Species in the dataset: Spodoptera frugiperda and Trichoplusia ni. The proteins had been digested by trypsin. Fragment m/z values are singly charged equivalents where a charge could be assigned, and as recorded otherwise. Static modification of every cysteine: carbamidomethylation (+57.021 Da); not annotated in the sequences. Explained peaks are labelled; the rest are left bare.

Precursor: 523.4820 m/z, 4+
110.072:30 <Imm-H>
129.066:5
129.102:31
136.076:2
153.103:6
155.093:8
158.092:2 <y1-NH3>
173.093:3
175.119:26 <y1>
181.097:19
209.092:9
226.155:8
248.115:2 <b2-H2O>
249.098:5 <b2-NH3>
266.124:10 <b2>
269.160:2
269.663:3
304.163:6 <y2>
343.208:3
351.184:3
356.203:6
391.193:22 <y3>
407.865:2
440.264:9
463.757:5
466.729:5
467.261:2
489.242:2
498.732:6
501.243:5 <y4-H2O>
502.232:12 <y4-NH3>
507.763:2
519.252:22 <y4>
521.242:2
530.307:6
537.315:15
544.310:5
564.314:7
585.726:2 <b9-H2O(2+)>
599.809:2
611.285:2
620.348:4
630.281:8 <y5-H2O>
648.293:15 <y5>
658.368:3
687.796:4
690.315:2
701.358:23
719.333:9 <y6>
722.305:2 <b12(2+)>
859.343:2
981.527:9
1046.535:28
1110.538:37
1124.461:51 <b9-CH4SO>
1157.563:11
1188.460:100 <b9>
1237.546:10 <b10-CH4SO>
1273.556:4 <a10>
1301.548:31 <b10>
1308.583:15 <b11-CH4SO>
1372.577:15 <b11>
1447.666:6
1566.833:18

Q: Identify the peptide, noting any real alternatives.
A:
  HQHM[+15.9949]HDRDDLAAEQSER - very high

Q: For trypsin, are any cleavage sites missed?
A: 1; cleavage was missed after R7.

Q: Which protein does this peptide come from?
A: FACT complex subunit (LOC118267073, A0A9R0E4E5, Spodoptera frugiperda), residues 760 to 776; number of other genes with the same peptide: 2.